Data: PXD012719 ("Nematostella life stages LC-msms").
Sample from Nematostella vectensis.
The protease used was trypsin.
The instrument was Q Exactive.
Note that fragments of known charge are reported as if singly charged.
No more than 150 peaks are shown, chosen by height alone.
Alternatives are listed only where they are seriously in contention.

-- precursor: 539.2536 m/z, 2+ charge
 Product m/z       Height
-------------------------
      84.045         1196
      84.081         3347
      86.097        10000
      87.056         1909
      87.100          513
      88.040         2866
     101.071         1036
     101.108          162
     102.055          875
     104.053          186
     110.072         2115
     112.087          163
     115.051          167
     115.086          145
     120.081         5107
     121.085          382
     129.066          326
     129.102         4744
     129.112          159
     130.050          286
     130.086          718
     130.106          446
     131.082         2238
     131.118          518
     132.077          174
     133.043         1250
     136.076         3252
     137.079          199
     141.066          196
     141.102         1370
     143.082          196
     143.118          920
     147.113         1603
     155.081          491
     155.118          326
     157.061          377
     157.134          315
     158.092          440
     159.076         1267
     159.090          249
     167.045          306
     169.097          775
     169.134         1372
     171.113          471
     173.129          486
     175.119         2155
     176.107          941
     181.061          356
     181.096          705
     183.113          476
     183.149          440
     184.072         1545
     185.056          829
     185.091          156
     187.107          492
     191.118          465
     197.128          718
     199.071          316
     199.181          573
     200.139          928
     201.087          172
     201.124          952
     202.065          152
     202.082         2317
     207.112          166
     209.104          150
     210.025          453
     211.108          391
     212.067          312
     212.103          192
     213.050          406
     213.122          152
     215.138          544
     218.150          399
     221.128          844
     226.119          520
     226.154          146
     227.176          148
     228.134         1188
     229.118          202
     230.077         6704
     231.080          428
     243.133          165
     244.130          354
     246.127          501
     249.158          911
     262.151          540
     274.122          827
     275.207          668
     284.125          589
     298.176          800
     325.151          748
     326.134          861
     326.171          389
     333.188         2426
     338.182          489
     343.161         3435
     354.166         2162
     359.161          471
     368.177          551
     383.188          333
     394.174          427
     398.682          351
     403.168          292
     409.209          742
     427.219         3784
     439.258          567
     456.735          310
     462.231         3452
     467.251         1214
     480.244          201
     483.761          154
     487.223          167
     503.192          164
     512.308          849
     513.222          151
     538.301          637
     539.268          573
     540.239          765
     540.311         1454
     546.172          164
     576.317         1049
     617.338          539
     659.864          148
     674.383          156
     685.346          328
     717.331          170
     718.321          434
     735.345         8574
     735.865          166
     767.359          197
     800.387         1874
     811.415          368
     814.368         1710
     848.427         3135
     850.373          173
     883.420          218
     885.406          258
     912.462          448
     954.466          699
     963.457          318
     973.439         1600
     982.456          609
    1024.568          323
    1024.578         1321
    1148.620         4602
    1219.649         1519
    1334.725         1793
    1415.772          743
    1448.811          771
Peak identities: [(84.045, "immonium E-H2O"), (86.097, "immonium L/I"), (87.056, "a1"), (87.100, "immonium L/I 13C"), (88.040, "immonium D"), (102.055, "immonium E"), (112.087, "immonium R-NH3"), (129.112, "immonium R"), (133.043, "immonium C(cam)"), (158.092, "y1-NH3"), (175.119, "y1"), (202.082, "a2"), (212.067, "b2-H2O"), (213.050, "b2-NH3"), (230.077, "b2"), (231.080, "b2 13C"), (262.151, "y2"), (325.151, "b3-H2O"), (326.134, "b3-NH3"), (333.188, "y3"), (343.161, "b3"), (368.177, "y6²⁺"), (403.168, "int. C[+57.0215]LE"), (462.231, "y4"), (503.192, "b4"), (717.331, "y6-H2O"), (718.321, "y6-NH3"), (735.345, "y6"), (848.427, "y7"), (963.457, "y8")]
Top hit: NDLC[+57.0215]LEASR
ID confidence: confident
Modifications: carbamidomethylation on C4
Elemental formula: C42H72N14O17S
Mass error: +0.5 ppm
Explained intensity: 37%
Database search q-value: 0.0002
Protein's organism: Nematostella vectensis
Order taken from the database: none